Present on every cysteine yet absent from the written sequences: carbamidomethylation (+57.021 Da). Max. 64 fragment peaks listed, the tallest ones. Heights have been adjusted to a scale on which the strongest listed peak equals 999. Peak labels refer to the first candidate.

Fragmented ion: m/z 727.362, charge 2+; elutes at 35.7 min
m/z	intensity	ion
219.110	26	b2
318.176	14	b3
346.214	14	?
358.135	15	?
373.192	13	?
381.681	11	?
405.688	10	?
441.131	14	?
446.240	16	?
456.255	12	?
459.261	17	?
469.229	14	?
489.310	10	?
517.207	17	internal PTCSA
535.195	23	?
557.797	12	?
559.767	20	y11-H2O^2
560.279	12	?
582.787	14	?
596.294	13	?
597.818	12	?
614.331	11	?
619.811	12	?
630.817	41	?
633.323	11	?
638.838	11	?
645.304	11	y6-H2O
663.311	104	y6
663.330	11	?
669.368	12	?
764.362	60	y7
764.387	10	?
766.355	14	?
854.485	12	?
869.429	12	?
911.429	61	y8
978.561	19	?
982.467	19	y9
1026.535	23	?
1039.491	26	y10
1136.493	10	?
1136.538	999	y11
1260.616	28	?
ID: FAVPGAFTPTCSAK - 99%
PTMs: only the fixed ones | Calculated monoisotopic mass: 1452.7071 Da | Explained intensity: 74% | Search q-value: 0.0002 | Protein match: Glutathione-dependent peroxiredoxin (CCNA_03505, A0A0H3CD91) | Protein positions: 39-52 | Organism: Caulobacter vibrioides

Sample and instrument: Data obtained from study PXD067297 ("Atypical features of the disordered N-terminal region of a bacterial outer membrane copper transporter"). Organism of origin: Caulobacter vibrioides NA1000. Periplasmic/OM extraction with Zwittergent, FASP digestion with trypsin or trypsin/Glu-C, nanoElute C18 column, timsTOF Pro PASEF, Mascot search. enzyme=trypsin. MS used: timsTOF Pro.